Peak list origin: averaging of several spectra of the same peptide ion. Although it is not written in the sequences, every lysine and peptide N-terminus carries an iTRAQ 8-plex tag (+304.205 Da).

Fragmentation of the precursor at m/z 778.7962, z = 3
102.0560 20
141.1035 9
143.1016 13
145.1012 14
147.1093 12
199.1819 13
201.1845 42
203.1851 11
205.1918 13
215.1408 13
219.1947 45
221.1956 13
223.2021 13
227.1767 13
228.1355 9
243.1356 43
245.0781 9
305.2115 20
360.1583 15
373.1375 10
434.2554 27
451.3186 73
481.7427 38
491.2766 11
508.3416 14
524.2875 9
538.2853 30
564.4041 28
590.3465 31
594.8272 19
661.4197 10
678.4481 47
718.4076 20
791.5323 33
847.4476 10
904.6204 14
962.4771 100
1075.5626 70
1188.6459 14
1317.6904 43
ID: EGVQEDILEILLNLK (0.99)
PTMs: only the fixed ones | Calculated monoisotopic mass: 2333.3667 Da | Intensity explained: 69% | Protein match: DNA-directed RNA polymerase subunit alpha (rpoA, P0A7Z4) | Residues: 72-86
Assigned peaks:
102.0560 20 imm(E)
141.1035 9 n/a
143.1016 13 n/a
145.1012 14 n/a
147.1093 12 n/a
199.1819 13 int. IL-CO
201.1845 42 n/a
203.1851 11 n/a
205.1918 13 n/a
215.1408 13 int. LE-CO
219.1947 45 n/a
221.1956 13 n/a
223.2021 13 n/a
227.1767 13 int. IL
228.1355 9 int. VQ
243.1356 43 int. LE
245.0781 9 int. ED
305.2115 20 intact tag
360.1583 15 n/a
373.1375 10 int. QED
434.2554 27 b1
451.3186 73 y1
481.7427 38 n/a
491.2766 11 b2
508.3416 14 n/a
524.2875 9 n/a
538.2853 30 n/a
564.4041 28 y2
590.3465 31 b3
594.8272 19 n/a
661.4197 10 y3-NH3
678.4481 47 y3
718.4076 20 b4
791.5323 33 y4
847.4476 10 b5
904.6204 14 y5
962.4771 100 b6
1075.5626 70 b7
1188.6459 14 b8
1317.6904 43 b9

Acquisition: Sample source (organism): Escherichia coli. Fragmentation type: HCD.